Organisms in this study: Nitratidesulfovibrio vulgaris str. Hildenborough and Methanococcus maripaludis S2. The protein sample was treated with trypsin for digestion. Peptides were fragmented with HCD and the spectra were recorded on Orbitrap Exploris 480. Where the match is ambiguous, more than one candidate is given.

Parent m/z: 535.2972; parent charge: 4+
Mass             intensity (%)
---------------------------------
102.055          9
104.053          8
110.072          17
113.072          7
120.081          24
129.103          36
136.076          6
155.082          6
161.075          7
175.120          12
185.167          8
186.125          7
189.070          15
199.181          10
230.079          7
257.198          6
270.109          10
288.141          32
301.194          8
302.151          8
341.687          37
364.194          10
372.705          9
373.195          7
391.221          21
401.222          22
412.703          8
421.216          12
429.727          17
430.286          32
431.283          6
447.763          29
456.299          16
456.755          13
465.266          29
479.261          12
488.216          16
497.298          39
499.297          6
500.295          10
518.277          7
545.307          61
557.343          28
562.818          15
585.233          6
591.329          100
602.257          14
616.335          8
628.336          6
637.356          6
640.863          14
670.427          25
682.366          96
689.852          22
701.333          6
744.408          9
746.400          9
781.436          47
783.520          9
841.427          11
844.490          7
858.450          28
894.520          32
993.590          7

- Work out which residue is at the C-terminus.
  Arginine (R)

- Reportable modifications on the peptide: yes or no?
  Yes, this peptide has deamidation on N16.

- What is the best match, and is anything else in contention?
  KKPGFADNVGMVLVHN[Deamidated]GVVR, 98%

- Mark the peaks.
  y1 = 175.120, y5 = 545.307, y6 = 682.366, y6²⁺ = 341.687, y7 = 781.436, y7²⁺ = 391.221, y8 = 894.520, y8²⁺ = 447.763, y9 = 993.590, y9²⁺ = 497.298, y10²⁺ = 562.818, y11²⁺ = 591.329, y12²⁺ = 640.863, b2 = 257.198, b2²⁺ = 129.103, b7 = 744.408, b7²⁺ = 372.705, b8 = 858.450, b8²⁺ = 429.727, b9²⁺ = 479.261, y14-H2O²⁺ = 746.400, b7-NH3²⁺ = 364.194, b8-NH3 = 841.427, b8-NH3²⁺ = 421.216, internal PG = 155.082, internal GM-CO = 161.075, internal GM = 189.070, internal DN = 230.079, internal VGM = 288.141, internal PGF = 302.151, internal GMVL = 401.222, internal PGFAD = 488.216, internal PGFADN = 602.257, immonium M = 104.053, immonium H = 110.072, immonium F = 120.081

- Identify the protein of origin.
  Molybdopterin synthase catalytic subunit (DVU_2212, Q729Y5, Nitratidesulfovibrio vulgaris), residues 12 to 31.